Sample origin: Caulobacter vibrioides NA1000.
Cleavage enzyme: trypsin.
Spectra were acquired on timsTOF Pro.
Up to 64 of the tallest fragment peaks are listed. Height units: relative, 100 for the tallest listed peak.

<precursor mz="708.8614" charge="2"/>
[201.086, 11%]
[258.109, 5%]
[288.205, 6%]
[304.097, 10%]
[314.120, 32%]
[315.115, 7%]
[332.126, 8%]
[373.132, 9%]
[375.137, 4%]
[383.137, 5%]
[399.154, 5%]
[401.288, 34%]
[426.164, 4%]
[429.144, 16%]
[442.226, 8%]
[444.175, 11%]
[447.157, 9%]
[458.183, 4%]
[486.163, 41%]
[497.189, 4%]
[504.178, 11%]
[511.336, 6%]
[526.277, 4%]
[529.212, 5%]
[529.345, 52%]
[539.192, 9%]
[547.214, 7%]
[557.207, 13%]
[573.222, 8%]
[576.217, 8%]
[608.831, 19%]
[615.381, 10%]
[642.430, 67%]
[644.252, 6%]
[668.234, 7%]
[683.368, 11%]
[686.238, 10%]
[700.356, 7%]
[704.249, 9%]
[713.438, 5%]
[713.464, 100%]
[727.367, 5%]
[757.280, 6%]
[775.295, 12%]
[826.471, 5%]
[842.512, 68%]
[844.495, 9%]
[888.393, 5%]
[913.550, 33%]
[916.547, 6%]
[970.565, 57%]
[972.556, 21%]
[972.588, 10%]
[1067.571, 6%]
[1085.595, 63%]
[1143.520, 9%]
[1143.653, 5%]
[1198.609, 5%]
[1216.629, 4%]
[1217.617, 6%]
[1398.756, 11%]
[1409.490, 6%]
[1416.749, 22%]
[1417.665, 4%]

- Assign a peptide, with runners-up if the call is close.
  EAMDGAEALQILR 99%

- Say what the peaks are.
  201.086 = b2, 258.109 = int(GAE), 288.205 = y2, 304.097 = int(MDG), 314.120 = b3-H2O, 332.126 = b3, 401.288 = y3, 429.144 = b4-H2O, 447.157 = b4, 486.163 = b5-H2O, 504.178 = b5, 511.336 = y4-H2O, 529.345 = y4, 557.207 = b6-H2O, 608.831 = y11++, 642.430 = y5, 686.238 = b7-H2O, 700.356 = precursor-NH3++, 704.249 = b7, 713.464 = y6, 757.280 = b8-H2O, 775.295 = b8, 842.512 = y7, 888.393 = b9, 913.550 = y8, 970.565 = y9, 1067.571 = y10-H2O, 1085.595 = y10, 1198.609 = y11-H2O, 1216.629 = y11

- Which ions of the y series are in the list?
  y2, y3, y4, y5, y6, y7, y8, y9, y10 and y11.